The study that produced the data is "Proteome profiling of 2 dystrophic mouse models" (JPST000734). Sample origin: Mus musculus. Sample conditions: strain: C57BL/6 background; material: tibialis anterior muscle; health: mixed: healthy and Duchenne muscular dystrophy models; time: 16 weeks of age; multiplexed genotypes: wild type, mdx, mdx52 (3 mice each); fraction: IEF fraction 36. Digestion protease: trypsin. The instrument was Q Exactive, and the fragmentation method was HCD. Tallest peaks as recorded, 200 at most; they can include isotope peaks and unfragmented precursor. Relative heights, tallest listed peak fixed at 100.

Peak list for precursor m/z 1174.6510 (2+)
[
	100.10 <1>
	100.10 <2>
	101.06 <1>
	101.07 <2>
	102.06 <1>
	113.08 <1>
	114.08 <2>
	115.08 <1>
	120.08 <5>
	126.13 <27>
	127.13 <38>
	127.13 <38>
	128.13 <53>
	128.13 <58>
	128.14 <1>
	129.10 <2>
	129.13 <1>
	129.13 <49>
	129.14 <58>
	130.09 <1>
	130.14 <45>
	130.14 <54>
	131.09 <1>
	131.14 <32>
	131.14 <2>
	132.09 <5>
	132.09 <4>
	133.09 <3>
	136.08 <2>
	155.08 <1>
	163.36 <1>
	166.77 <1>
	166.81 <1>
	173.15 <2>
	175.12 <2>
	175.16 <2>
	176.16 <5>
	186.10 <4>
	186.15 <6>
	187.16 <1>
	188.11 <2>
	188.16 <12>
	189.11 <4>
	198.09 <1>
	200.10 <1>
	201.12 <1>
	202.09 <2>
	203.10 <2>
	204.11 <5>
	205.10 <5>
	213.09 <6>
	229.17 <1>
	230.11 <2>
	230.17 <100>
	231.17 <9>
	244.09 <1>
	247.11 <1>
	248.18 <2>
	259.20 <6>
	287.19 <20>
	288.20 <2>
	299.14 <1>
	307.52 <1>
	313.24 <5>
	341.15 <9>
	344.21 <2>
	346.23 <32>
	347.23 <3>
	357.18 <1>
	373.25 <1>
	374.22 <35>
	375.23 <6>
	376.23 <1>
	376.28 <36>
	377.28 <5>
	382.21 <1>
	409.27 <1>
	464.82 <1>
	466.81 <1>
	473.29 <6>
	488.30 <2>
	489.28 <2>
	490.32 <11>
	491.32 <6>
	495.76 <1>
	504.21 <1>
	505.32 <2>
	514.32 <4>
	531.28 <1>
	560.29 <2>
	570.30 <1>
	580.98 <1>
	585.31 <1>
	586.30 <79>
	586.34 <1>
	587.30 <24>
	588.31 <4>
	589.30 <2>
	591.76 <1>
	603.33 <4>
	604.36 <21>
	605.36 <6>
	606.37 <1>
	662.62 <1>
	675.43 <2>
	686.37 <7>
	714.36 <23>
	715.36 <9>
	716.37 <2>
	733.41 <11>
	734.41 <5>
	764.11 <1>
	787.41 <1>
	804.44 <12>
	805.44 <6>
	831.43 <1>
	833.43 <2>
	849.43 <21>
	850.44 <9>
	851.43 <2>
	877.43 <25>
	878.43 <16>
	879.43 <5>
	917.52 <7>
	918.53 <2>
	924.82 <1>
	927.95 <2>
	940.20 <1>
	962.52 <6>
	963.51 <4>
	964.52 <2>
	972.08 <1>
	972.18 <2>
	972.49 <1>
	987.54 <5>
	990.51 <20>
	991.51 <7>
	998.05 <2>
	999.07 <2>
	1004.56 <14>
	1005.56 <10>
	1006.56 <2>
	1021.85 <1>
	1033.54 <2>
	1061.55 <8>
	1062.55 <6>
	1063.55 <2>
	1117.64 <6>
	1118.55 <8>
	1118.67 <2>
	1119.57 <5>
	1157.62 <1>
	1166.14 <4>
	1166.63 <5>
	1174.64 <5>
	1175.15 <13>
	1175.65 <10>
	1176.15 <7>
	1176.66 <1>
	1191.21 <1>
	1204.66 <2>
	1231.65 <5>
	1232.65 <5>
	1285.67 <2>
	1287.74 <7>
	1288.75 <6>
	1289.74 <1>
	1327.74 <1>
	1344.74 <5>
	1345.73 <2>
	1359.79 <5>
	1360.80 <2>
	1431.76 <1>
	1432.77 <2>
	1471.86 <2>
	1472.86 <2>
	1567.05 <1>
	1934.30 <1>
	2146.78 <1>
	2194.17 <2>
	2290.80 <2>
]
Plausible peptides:
  [TMT6plex]-GSPDQYLAGLLSLAENNK[TMT6plex]: 0.99
Monoisotopic mass: 2347.2789 Da | Precursor mass error: +3.6 ppm | Share of listed intensity explained: 85% | From protein: Deoxyribonuclease TATDN1 (Tatdn1, Q6P8M1) | Species: Mus musculus
Assignments: imm(Q) at 101.07, reporter at 126.13, reporter at 127.13, reporter at 127.13, reporter at 128.13, reporter at 128.13, reporter at 128.14, reporter at 129.13, reporter at 129.13, reporter at 129.14, reporter at 130.14, reporter at 130.14, reporter at 131.14, reporter at 131.14, imm(Y) at 136.08, internal-LS at 201.12, internal-PD at 213.09, tag ion at 230.17, tag ion M+1 at 231.17, internal-DQ at 244.09, a1 at 259.20, b1 at 287.19, b1 M+1 at 288.20, internal-PDQ at 341.15, a2 at 346.23, a2 M+1 at 347.23, b2 at 374.22, b2 M+1 at 375.23, b2 M+2 at 376.23, y1 at 376.28, y1 M+1 at 377.28, y2-NH3 at 473.29, y2 at 490.32, y2 M+1 at 491.32, internal-PDQY at 504.21, b4 at 586.30, b4 M+1 at 587.30, b4 M+2 at 588.31, y3 at 604.36, y3 M+1 at 605.36, y3 M+2 at 606.37, a5 at 686.37, b5 at 714.36, y4-NH3 at 716.37, y4 at 733.41, y4 M+1 at 734.41, y5-NH3 at 787.41, y5 at 804.44, y5 M+1 at 805.44, a6 at 849.43, a6 M+1 at 850.44, b6 at 877.43, b6 M+1 at 878.43, b6 M+2 at 879.43, y6 at 917.52, y6 M+1 at 918.53, a7 at 962.52, a7 M+1 at 963.51, a7 M+2 at 964.52, b7-H2O at 972.49, y7-NH3 at 987.54, b7 at 990.51, b7 M+1 at 991.51, y7 at 1004.56, y7 M+1 at 1005.56, y7 M+2 at 1006.56, b8 at 1061.55, b8 M+1 at 1062.55, b8 M+2 at 1063.55, y8 at 1117.64, precursor-NH3++ at 1166.14, precursor-NH3++ M+1 at 1166.63, precursor++ at 1174.64, precursor++ M+1 at 1175.15, precursor++ M+2 at 1175.65, precursor++ M+3 at 1176.15, b10 at 1231.65, b10 M+1 at 1232.65, y10 at 1287.74, y10 M+1 at 1288.75, y10 M+2 at 1289.74, b11 at 1344.74, b11 M+1 at 1345.73, b12 at 1431.76, b12 M+1 at 1432.77, y12 at 1471.86, y12 M+1 at 1472.86